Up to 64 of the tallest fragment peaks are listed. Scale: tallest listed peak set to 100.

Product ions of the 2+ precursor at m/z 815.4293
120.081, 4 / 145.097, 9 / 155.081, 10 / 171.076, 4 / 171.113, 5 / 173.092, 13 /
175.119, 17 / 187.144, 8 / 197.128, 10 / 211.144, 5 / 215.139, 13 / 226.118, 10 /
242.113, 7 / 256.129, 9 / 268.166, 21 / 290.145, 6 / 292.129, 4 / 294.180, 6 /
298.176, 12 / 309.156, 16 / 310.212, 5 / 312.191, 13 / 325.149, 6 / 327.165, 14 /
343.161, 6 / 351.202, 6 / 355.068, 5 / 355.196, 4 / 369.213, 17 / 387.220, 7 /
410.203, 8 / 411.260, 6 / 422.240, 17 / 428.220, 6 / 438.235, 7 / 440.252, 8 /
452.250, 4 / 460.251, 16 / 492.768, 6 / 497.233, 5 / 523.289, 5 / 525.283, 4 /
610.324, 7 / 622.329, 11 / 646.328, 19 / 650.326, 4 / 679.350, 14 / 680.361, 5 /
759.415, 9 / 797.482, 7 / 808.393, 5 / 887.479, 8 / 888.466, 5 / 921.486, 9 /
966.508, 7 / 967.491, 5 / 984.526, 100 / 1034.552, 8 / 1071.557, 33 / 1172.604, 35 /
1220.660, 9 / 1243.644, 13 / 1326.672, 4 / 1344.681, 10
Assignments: 175.119 y_1 | 290.145 y_2 | 460.251 y_4 | 759.415 y_6 | 887.479 y_8 | 492.768 y_9++ | 1071.557 y_10 | 1172.604 y_11 | 1243.644 y_12 | 622.329 y_12++ | 1344.681 y_13 | 173.092 b_2 | 387.220 b_4 | 984.526 b_11 | 967.491 y_9-NH3 | 1326.672 y_13-H2O | 155.081 b_2-H2O | 268.166 b_3-H2O | 369.213 b_4-H2O | 440.252 b_5-H2O | 145.097 a_2 | 171.113 internal-GL | 187.144 internal-TI-CO | 197.128 internal-TI-H2O | 215.139 internal-TI | 226.118 internal-PGA | 242.113 internal-SPG | 343.161 internal-TSPG | 525.283 internal-PGALW
Ranked matches: {"ATITATSPGALWGLDR": "99%"}
Modified residues: none | Calculated monoisotopic mass: 1628.8522 Da | Matched intensity: 61% | Bond coverage: 12 of 15 | From protein: cAMP-dependent protein kinase type II-beta regulatory subunit (PRKAR2B, P31323) | Organism: Homo sapiens | Order not fixed by the main ion series: A1-T2, G9-A10, G13-L14

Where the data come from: Sample from Homo sapiens. Fragmentation by HCD.